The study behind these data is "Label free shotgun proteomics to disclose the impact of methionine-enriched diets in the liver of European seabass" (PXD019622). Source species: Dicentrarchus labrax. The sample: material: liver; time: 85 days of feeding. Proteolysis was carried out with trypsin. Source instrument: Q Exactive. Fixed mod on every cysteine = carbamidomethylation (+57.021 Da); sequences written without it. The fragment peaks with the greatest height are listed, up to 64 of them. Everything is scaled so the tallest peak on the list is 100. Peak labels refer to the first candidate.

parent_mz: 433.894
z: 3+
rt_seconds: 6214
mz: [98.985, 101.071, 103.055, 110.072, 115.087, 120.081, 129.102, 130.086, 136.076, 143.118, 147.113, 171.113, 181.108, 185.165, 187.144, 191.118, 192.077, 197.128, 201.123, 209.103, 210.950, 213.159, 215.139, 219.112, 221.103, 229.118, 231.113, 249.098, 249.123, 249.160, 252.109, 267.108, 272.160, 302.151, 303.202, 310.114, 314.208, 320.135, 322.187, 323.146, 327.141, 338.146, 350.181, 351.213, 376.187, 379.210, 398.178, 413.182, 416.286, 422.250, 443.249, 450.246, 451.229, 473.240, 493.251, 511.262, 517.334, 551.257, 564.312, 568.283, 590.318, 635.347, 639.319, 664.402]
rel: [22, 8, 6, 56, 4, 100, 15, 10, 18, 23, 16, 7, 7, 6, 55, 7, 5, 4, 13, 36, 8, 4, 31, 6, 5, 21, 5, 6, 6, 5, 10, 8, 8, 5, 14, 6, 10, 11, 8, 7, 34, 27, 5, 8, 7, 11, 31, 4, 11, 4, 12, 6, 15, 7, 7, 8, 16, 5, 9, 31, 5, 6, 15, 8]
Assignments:
m/z 327.141: y3
m/z 398.178: y4
m/z 511.262: y5
m/z 568.283: y6
m/z 639.319: y7
m/z 215.139: b2
m/z 314.208: b3
m/z 443.249: b4
m/z 590.318: b5
m/z 310.114: y3-NH3
m/z 551.257: y6-NH3
m/z 197.128: b2-H2O
m/z 187.144: a2
m/z 143.118: internal GL-CO
m/z 171.113: internal GL
m/z 181.108: internal AH-CO
m/z 185.165: internal LV-CO
m/z 191.118: internal FA-CO
m/z 201.123: internal VE-CO
m/z 209.103: internal AH
m/z 213.159: internal LV
m/z 219.112: internal FA
m/z 229.118: internal VE
m/z 252.109: internal HN
m/z 322.187: internal LAH
m/z 323.146: internal AHN
m/z 376.187: internal VEF
m/z 379.210: internal GLAH
m/z 110.072: Imm-H
m/z 120.081: Imm-F
Proposed peptide: TLVEFAAGLAHNG
Conf.: 99%
Lower-ranked matches: none close
Modifications: none; Molecular formula: C58H90N16O18; Matched intensity: 65%; Protein: Cytosol aminopeptidase (lap3, A0A8P4GE50); Taxon: Dicentrarchus labrax; Precursor neutral mass: 1298.660 Da; Order not shown by the fragments: T1-L2, H11-G13